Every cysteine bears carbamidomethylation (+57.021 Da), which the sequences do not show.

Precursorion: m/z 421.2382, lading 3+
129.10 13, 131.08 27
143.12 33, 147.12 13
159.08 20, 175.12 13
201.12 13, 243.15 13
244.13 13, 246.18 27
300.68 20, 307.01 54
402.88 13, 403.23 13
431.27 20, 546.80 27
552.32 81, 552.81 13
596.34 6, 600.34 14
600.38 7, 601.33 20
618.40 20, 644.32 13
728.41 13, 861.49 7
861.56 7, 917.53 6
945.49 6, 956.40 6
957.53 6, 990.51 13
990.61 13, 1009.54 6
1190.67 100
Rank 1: ASLEDKSTAIVK
Probability: 0.90
Monoisotopic mass: 1260.6925 Da
Precursor error: +0.2 ppm
Explained intensity: 37%
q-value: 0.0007
Order not shown by the fragments: L3-E4, D5-K6, S7-I10, V11-K12
Assigned peaks: 246.18 y2; 861.49 y8; 552.32 y10^2; 1190.67 y11; 159.08 b2; 644.32 b6; 600.38 y6-H2O

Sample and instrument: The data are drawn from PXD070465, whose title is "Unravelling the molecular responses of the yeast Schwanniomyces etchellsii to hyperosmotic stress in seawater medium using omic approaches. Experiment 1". Conditions of this sample: organism: Schwanniomyces etchellsii; strain: CECT 11406; material: yeast cells. Enzyme: trypsin. Instrument: TripleTOF 6600+.